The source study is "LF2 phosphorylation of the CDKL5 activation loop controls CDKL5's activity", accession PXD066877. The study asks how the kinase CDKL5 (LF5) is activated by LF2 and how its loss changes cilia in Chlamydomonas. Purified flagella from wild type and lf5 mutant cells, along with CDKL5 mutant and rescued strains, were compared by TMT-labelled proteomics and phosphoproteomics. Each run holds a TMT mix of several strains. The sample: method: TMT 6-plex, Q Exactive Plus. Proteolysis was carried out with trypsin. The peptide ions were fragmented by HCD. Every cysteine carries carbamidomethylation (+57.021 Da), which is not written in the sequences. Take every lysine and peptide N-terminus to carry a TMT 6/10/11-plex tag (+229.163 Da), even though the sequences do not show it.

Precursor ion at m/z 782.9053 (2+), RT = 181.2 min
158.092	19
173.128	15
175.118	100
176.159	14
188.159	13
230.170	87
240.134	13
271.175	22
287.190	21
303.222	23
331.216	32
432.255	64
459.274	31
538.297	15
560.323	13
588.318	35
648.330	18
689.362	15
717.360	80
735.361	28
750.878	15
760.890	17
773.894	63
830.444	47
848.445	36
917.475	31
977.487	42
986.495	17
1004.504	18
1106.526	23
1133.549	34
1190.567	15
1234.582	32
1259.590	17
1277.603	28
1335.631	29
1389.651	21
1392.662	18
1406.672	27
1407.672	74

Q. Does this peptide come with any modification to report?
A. Modifications to report: none.

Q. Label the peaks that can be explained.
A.
y1+	175.12
y4+	432.26
y6+	648.33
y7+	735.36
y8+	848.45
y9+	977.49
y10+	1106.53
y11+	1234.58
b1+	331.22
b2+	459.27
b3+	588.32
b4+	717.36
b5+	830.44
b6+	917.48
b7+	1004.50
b8+	1133.55
b9+	1190.57
b10+	1277.60
y1-NH3+	158.09
y2-NH3+	271.18
b7-H2O+	986.50
b10-H2O+	1259.59
a1+	303.22
a3+	560.32
a4+	689.36
precursor-H2O++	773.89
whole tag	230.17

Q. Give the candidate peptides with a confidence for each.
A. TQEELSSEGSIR
Estimated probability: 0.99